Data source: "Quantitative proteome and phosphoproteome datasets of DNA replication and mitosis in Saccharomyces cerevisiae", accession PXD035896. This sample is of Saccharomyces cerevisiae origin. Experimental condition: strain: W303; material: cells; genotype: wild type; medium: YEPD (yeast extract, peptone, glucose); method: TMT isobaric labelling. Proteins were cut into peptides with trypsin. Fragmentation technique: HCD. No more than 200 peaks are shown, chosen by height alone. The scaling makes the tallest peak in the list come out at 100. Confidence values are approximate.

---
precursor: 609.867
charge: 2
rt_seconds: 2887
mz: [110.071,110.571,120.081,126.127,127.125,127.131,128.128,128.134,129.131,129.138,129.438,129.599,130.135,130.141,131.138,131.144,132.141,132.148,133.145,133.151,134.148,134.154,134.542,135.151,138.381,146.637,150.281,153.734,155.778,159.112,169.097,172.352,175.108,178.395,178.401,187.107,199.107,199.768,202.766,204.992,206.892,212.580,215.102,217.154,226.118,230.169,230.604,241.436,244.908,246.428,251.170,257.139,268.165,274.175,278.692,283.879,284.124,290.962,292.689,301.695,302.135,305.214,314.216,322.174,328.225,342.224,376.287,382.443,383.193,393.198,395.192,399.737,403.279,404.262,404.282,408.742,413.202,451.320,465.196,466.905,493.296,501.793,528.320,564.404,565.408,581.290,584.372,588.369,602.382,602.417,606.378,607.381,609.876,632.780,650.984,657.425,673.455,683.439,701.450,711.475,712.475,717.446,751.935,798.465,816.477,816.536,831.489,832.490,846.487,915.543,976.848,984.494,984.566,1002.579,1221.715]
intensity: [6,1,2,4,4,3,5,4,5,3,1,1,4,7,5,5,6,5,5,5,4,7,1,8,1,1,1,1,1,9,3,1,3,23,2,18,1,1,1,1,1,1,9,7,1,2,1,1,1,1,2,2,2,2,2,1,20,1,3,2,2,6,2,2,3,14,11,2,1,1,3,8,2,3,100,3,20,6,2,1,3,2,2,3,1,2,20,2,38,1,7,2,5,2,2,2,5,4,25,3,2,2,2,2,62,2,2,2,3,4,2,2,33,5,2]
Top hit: [+304.2071]-VPTVDVSVV
Reliability: 99%
Elemental formula: C49[13C]7H96N10[15N]2O17
Monoisotopic mass: 1217.7192 Da
Termini: one end was not made by the enzyme
Peak assignments:
b1	404.28
b5	816.48
b3	602.38
b7-H2O	984.57
b4	701.45
internal-DVS-H2O	284.12
internal-PTVD	413.20
b3-H2O	584.37
internal-VS	187.11
a1	376.29
internal-VS-CO	159.11
internal-VD	215.10
reporter ion	135.15
y2	217.15
reporter ion	134.15
reporter ion	130.14
tag ion	305.21
reporter ion	132.14
b7	1002.58
reporter ion	133.15
reporter ion	128.13
reporter ion	131.14
reporter ion	132.15
reporter ion	129.13
reporter ion	133.15
a4	673.46
reporter ion	131.14
reporter ion	127.13
reporter ion	134.15
b4-H2O	683.44
reporter ion	130.14
b6	915.54
reporter ion	128.13
reporter ion	126.13
internal-VS-H2O	169.10
reporter ion	127.13
reporter ion	129.14
internal-DVS	302.14
b5-H2O	798.47
internal-PT	199.11